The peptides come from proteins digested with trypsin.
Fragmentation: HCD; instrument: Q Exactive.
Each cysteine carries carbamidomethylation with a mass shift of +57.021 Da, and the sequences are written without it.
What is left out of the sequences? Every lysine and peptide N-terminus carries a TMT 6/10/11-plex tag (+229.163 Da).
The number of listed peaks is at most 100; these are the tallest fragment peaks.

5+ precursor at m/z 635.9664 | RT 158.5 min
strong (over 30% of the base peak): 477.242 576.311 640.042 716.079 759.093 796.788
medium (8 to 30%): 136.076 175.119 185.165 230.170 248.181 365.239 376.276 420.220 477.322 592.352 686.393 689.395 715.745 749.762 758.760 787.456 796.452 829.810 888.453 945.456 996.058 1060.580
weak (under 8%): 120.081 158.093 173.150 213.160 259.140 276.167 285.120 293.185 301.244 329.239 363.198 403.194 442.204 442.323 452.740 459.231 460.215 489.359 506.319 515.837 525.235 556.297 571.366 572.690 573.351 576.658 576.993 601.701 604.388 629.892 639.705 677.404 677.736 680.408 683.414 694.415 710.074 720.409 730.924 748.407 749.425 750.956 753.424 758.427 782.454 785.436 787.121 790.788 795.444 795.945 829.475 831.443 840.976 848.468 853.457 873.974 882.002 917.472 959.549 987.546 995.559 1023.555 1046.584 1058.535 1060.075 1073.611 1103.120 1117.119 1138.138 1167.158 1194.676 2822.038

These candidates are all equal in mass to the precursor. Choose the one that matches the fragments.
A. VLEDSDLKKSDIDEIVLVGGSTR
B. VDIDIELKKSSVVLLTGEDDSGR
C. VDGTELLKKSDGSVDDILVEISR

Selected: A, VLEDSDLKKSDIDEIVLVGGSTR. Matches among the b and y ions: 23 for A, 2 for B and 2 for C.

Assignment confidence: very high, 99%
Marked peaks: {"158.093": "y1-NH3+", "175.119": "y1+", "185.165": "internal IV-CO", "213.160": "internal IV", "230.170": "cleaved tag", "259.140": "y2-NH3+", "276.167": "y2+", "301.244": "a1+", "329.239": "b1+", "363.198": "y3+", "403.194": "y4-NH3+", "420.220": "y4+", "442.323": "b2+", "459.231": "y5-H2O+", "460.215": "y5-NH3+", "477.242": "y5+", "571.366": "b3+", "572.690": "b9+++", "576.311": "y6+", "601.701": "b10+++", "640.042": "b11+++", "677.736": "b12+++", "686.393": "b4+", "689.395": "y7+", "716.079": "b13+++", "759.093": "b14+++", "796.788": "b15+++", "829.810": "b16+++", "888.453": "b6+", "1073.611": "b13++", "1138.138": "b14++", "1194.676": "b15++"}